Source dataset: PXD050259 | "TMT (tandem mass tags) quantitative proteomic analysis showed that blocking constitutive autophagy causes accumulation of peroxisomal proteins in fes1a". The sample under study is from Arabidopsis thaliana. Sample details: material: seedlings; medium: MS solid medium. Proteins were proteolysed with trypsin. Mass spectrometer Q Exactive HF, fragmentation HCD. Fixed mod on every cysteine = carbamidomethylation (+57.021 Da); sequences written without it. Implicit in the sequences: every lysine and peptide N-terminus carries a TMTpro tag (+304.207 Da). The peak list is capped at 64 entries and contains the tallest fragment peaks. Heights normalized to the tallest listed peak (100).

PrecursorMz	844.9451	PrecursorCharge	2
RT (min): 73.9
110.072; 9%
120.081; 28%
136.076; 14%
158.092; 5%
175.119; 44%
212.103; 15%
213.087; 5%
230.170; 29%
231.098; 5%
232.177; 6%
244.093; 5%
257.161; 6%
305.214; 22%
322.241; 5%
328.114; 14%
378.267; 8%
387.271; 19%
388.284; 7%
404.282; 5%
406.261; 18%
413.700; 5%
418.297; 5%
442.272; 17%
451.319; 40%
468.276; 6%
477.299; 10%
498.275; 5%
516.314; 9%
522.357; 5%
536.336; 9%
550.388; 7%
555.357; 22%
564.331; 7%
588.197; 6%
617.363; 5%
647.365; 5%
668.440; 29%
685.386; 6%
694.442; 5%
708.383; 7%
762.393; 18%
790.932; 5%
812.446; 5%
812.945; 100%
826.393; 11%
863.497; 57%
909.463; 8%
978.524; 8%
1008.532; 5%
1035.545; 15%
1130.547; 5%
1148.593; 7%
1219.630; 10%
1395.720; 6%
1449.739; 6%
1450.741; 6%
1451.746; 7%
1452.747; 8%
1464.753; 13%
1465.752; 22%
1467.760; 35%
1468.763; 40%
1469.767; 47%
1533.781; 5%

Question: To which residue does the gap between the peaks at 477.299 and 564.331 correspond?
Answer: For a gap of 87.032, the match is serine (S), with residue mass 87.032.

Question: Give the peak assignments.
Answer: 175.119 (y1), 387.271 (y3), 516.314 (y4), 617.363 (y5), 863.497 (y7), 978.524 (y8), 406.261 (b1), 477.299 (b2), 564.331 (b3), 826.393 (b5), 158.092 (y1-17), 257.161 (y2-17), 1148.593 (y10-64), 1219.630 (y11-64), 647.365 (b4-64), 762.393 (b5-64), 909.463 (b6-64), 1008.532 (b7-64), 378.267 (a1), 536.336 (a3), 812.945 (precursor-64^2+), 120.081 (immonium F), 305.214 (tag ion)

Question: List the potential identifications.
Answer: TASM[+15.9949]DFVTELVR
Assignment confidence: firm, 99%